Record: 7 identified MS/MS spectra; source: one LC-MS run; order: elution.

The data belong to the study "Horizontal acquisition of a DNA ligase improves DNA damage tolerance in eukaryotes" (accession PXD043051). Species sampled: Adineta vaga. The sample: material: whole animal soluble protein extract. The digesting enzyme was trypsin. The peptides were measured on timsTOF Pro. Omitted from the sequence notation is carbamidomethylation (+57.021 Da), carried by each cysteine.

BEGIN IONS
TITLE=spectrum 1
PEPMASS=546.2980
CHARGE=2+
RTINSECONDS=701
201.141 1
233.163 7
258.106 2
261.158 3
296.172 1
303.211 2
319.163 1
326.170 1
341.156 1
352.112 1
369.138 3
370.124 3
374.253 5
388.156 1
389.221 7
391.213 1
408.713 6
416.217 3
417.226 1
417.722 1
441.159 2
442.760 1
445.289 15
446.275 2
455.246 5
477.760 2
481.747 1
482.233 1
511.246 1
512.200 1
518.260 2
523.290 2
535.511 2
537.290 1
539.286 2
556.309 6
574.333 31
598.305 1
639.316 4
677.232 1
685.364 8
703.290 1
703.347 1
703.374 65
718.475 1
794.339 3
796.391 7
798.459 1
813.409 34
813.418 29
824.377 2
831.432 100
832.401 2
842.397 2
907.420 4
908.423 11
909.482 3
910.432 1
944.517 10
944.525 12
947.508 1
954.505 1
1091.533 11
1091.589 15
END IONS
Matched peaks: y2 +KR = 303.211, y3 +A = 374.253, y4 +A = 445.289, y5 +E = 574.333, y6 +E = 703.374, y7 +Q = 831.432, y7²⁺ = 416.217, y8 +I = 944.517, b2 +FI = 261.158, b3 +Q = 389.221, b4 +E = 518.260, y6-H2O = 685.364, y7-H2O = 813.418, a2 = 233.163, precursor-H2O²⁺ = 537.290, precursor = 1091.589
Sequence: FIQEEAAKR [99%]

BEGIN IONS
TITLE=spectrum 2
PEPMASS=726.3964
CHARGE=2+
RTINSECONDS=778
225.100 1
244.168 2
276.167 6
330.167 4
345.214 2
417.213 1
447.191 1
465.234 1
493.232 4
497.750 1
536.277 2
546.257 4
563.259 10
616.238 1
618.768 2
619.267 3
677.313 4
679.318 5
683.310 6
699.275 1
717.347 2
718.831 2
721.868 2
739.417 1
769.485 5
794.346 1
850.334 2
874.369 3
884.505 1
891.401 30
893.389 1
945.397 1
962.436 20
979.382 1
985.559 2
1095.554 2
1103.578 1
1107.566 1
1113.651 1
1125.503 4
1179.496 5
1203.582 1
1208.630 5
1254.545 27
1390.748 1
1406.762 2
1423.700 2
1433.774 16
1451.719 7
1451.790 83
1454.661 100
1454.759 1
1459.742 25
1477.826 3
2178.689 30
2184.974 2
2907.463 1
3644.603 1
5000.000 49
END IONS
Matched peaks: y2 +PK = 244.168, y3 +T = 345.214, y7 = 769.485, y8 +D = 884.505, y9 +T = 985.559, y10 +K = 1113.651, b2 +HS = 225.100, b6 = 683.310, b9²⁺ +PTI = 497.750, b10 +L = 1107.566, b11 +T = 1208.630, precursor = 1451.790
Sequence: HSNKTDPTILTPK [90%]

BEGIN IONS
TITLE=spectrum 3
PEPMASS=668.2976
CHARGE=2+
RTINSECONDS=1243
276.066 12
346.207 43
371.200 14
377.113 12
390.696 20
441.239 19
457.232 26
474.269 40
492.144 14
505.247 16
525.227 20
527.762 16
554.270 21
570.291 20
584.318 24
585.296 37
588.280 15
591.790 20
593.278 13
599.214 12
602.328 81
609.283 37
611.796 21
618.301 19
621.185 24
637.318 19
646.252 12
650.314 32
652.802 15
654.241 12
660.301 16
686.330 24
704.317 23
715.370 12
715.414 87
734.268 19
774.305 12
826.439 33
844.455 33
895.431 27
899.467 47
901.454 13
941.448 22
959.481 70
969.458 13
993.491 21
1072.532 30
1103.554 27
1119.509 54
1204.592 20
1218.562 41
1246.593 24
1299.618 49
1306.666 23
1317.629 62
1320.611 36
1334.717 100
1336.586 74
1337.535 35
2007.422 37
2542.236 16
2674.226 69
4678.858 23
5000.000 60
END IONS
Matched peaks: y3 +AQK = 346.207, y4 +Q = 474.269, y5 +Q = 602.328, y6 +L = 715.414, y7 +E = 844.455, y8 +D = 959.481, y9 +C = 1119.509, b3 +DTC = 377.113, b4 +D = 492.144, b5 +E = 621.185, b6 +L = 734.268, y5-NH3 = 585.296, y7-H2O = 826.439
Sequence: DTCDELQQAQK [99%]

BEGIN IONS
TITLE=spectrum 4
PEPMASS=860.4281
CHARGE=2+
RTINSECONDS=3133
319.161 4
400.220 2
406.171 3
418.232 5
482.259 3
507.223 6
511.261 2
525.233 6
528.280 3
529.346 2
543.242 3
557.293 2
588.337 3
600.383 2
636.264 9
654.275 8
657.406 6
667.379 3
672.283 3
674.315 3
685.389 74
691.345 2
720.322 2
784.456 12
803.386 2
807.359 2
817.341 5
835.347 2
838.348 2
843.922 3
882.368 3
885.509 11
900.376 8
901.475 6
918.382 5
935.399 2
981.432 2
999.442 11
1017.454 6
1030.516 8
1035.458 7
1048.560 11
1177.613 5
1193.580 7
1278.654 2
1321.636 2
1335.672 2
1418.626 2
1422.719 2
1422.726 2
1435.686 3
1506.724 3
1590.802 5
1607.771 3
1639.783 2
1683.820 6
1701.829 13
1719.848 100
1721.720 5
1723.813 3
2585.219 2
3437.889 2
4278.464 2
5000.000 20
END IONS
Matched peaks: y3 +DGK = 319.161, y4 +V = 418.232, y6 +GL = 588.337, y7 +P = 685.389, y8 +V = 784.456, y9 +T = 885.509, y10 +Y = 1048.560, y11 +E = 1177.613, y12 +T = 1278.654, y13 +G = 1335.672, y14 +S = 1422.719, y16 +PA = 1590.802, b6 = 543.242, b7 +E = 672.283, b8 +Y = 835.347, b10 +TV = 1035.458, y4-H2O = 400.220, y7-H2O = 667.379, b6-H2O = 525.233, b7-H2O = 654.275, b8-H2O = 817.341, b9-H2O = 918.382, b10-H2O = 1017.454, precursor = 1719.848, int PGLVD = 482.259
Sequence: EPASGTEYTVPGLVDGK [99%]

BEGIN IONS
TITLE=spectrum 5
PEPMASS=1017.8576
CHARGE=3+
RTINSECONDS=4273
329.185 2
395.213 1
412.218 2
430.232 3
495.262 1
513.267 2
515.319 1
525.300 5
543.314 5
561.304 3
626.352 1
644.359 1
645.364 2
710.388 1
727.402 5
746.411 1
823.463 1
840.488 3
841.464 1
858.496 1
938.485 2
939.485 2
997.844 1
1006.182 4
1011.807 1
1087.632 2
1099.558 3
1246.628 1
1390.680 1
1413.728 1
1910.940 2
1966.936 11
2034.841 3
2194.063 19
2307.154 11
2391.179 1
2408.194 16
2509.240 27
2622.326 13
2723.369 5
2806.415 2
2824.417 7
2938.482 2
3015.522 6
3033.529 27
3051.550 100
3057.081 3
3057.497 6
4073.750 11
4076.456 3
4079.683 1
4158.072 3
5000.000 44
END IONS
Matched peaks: y20 = 2194.063, y21 +L = 2307.154, y23 +TT = 2509.240, y24 +L = 2622.326, y25 +T = 2723.369, y26 +T = 2824.417, y27 +N = 2938.482, b3 +INT = 329.185, b4 +T = 430.232, b5 +L = 543.314, b6 +T = 644.359, b8 +TL = 858.496, b22 = 2408.194, y22-NH3 = 2391.179, y23-NH3²⁺ = 1246.628, y26-H2O = 2806.415, b4-H2O = 412.218, b5-H2O = 525.300, b6-H2O = 626.352, b7-H2O = 727.402, b8-H2O = 840.488, b8-NH3 = 841.464, precursor = 3051.550
Sequence: INTTLTTLDLDENQIGAEEAQHLGDALR [90%]

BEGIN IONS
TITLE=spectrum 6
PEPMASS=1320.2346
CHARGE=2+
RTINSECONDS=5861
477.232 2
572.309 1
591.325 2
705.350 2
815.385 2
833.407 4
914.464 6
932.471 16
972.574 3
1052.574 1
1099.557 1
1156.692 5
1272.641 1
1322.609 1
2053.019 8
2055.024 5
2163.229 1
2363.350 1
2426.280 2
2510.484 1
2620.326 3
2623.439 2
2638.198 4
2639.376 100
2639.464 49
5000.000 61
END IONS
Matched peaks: y9 = 972.574, y11 +AI = 1156.692, y21 = 2163.229, y23 +TV = 2363.350, b4 = 477.232, b6 +LD = 705.350, b7 +Q = 833.407, b8 +V = 932.471, b5-H2O = 572.309, b7-H2O = 815.385, b8-H2O = 914.464, precursor = 2639.464
Sequence: EFTVLDQVPAGNIVAIGQLDSLVLK [90%]

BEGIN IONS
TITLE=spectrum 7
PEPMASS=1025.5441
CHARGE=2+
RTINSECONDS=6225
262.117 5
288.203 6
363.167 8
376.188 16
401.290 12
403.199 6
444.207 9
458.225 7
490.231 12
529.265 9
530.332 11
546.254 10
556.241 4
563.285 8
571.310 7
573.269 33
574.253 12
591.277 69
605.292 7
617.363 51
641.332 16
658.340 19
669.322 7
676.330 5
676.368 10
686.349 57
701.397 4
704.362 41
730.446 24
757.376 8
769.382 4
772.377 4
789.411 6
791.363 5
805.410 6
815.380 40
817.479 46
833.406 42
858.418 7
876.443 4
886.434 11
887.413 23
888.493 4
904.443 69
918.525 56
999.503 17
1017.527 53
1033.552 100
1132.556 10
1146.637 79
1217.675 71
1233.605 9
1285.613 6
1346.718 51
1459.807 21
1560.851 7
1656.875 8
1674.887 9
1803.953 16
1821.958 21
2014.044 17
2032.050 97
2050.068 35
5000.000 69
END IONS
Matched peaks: y2 +LR = 288.203, y3 +L = 401.290, y4 +E = 530.332, y5 +S = 617.363, y6 +I = 730.446, y7 +S = 817.479, y8 +T = 918.525, y9 +D = 1033.552, y10 +L = 1146.637, y11 +A = 1217.675, y12 +E = 1346.718, y13 +L = 1459.807, y14 +T = 1560.851, y15 +N = 1674.887, y16 +F = 1821.958, b3 +DLF = 376.188, b4 +N = 490.231, b5 +T = 591.277, b6 +L = 704.362, b7 +E = 833.406, b8 +A = 904.443, b9 +L = 1017.527, b10 +D = 1132.556, b11 +T = 1233.605, y15-H2O = 1656.875, y16-H2O = 1803.953, b5-H2O = 573.269, b5-NH3 = 574.253, b6-H2O = 686.349, b8-H2O = 886.434, b8-NH3 = 887.413, a5 = 563.285, a6 = 676.368, a7 = 805.410, a8 = 876.443, precursor = 2050.068, int FN = 262.117, int FNT = 363.167, int NTLE = 458.225
Sequence: DLFNTLEALDTSISELLR [99%]